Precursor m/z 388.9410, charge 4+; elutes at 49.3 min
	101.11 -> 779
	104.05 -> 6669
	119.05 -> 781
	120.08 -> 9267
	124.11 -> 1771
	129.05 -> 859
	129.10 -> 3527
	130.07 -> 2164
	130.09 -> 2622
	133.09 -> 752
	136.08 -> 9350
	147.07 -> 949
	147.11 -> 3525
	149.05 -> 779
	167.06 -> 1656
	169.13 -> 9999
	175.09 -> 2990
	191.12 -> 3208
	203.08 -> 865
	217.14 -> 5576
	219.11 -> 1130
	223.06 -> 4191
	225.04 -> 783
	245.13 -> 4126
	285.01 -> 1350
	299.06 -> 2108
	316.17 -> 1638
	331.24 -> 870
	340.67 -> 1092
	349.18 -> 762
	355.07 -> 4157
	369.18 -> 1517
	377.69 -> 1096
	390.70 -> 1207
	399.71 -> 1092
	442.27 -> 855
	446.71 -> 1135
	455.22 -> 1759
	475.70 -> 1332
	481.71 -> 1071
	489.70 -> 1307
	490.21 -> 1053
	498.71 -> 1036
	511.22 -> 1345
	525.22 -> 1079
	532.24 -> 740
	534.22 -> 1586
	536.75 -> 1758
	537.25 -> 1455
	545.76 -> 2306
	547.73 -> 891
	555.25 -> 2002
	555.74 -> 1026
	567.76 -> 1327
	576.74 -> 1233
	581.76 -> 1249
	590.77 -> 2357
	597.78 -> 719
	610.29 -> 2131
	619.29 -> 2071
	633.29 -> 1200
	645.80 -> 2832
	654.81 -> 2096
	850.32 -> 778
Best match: no peptide assigned
Observed mass: 1551.735 Da

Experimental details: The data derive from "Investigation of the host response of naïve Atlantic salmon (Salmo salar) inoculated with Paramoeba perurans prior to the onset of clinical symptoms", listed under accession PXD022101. The sample is from Salmo salar. Sample details: material: blood serum. The digesting enzyme was trypsin. The instrument was Q Exactive, and the fragmentation method was HCD.